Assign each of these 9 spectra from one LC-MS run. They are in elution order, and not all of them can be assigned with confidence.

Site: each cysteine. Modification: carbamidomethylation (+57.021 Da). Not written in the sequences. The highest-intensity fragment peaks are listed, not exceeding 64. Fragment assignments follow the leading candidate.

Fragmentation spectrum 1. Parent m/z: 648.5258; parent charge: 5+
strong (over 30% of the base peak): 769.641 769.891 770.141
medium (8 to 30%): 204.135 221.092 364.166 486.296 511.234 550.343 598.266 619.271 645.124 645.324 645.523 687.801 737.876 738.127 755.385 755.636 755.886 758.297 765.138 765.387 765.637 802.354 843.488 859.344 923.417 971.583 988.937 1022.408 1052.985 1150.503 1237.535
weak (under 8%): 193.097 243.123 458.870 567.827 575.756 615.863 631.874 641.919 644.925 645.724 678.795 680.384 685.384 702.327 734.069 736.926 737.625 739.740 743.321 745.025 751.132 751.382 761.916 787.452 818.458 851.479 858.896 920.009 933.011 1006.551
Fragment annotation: none
Shortlist: unidentified
Neutral mass: 3237.593 Da

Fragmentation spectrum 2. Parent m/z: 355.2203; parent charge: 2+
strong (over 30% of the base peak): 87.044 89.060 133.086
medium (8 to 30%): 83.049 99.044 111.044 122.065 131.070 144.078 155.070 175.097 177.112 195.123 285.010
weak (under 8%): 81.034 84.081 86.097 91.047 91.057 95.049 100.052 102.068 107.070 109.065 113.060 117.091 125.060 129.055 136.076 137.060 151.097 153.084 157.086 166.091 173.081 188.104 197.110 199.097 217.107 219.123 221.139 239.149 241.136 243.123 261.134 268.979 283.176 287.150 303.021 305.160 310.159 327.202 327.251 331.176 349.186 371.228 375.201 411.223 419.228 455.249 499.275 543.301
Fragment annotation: none
Shortlist: no reliable match
Neutral mass: 708.426 Da

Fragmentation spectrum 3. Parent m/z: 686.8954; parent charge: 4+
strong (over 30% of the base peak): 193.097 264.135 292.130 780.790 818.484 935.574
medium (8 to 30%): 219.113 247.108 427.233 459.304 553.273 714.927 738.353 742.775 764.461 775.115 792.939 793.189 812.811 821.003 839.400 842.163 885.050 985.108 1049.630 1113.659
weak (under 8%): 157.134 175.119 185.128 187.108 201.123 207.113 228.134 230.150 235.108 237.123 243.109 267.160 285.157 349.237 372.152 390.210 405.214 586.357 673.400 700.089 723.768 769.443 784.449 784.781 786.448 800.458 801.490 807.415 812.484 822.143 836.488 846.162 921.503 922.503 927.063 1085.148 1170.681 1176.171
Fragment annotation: none
Shortlist: unidentified
Neutral mass: 2743.552 Da
Some peaks fit a peptide that may have been co-isolated: VGTTKVPLTSALKAKILALTGQYGTGR/4 at m/z 686.91, with y1 175.119, y4 390.210, y5 553.273, b6 586.357, y7 738.353, y8 839.400

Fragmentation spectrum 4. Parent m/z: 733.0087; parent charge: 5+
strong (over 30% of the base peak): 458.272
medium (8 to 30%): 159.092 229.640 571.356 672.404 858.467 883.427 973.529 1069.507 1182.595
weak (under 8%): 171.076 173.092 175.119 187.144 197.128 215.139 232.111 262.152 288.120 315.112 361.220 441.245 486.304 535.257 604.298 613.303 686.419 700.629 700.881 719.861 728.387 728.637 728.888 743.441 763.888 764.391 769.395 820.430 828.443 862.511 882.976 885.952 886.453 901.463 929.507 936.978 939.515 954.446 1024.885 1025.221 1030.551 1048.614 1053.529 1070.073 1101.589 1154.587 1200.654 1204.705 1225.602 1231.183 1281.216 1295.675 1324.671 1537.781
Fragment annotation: none
Shortlist: no confident match
Neutral mass: 3660.007 Da

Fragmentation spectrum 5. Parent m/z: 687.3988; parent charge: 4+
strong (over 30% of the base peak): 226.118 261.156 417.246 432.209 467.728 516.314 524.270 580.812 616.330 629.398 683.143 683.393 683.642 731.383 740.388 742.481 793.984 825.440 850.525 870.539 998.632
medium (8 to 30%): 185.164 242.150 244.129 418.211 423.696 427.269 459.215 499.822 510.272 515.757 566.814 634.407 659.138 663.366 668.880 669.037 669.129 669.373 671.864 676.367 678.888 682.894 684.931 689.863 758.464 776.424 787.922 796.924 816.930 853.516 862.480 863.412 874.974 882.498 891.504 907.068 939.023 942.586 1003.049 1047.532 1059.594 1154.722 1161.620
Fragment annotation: none
Shortlist: not identified
Neutral mass: 2745.566 Da

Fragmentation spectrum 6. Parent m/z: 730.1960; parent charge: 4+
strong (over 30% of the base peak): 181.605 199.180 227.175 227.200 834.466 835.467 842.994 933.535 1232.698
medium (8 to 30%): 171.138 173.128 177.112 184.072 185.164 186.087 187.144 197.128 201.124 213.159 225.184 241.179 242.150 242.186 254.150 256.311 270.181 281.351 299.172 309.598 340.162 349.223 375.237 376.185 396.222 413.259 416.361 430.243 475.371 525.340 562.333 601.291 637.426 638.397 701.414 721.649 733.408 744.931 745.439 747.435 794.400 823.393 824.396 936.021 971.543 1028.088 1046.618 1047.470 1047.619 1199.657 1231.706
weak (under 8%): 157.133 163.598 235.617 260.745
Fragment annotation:
199.180	a2
227.175	b2
562.333	y15 3+
637.426	b6
744.931	y13 2+
745.439	y13 2+ iso1
842.994	y15 2+
936.021	y17 2+
971.543	y18 2+
1028.088	y19 2+
Shortlist: {"LLLPTVLLLAADPVANVRFNVAKTLQK": "strong"}
Formula: C136H233N35O35
Backbone bonds with an ion: 7 of 26
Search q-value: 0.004
Neutral mass: 2916.755 Da

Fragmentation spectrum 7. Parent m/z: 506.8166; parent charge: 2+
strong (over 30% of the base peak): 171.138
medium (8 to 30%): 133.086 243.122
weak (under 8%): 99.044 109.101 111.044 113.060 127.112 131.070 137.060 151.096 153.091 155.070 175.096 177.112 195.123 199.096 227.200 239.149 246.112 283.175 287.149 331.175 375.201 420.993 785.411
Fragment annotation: none
Shortlist: no reliable match
Neutral mass: 1011.619 Da

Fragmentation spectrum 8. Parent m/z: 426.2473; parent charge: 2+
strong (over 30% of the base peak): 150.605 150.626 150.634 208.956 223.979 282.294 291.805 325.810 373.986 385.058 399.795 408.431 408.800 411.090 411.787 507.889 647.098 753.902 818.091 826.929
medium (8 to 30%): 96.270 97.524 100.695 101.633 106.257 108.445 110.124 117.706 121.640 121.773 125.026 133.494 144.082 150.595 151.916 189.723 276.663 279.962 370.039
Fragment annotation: none
Shortlist: none found
Neutral mass: 850.480 Da

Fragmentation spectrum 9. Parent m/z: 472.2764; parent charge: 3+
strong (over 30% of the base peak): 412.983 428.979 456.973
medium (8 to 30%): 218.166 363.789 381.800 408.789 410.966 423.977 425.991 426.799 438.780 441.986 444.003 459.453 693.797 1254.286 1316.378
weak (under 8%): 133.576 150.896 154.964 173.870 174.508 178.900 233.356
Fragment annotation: none
Shortlist: none found
Neutral mass: 1413.807 Da

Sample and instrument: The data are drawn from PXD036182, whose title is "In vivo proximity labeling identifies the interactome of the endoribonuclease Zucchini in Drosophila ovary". The sample derives from Drosophila melanogaster. Experimental condition: material: ovary; genotype: transgenic Zucchini-TurboID; treatment: bait: Zucchini-TurboID; extract: streptavidin-enriched biotinylated peptides. Proteins were digested with trypsin. Instrument: Orbitrap Eclipse (fragmentation by HCD).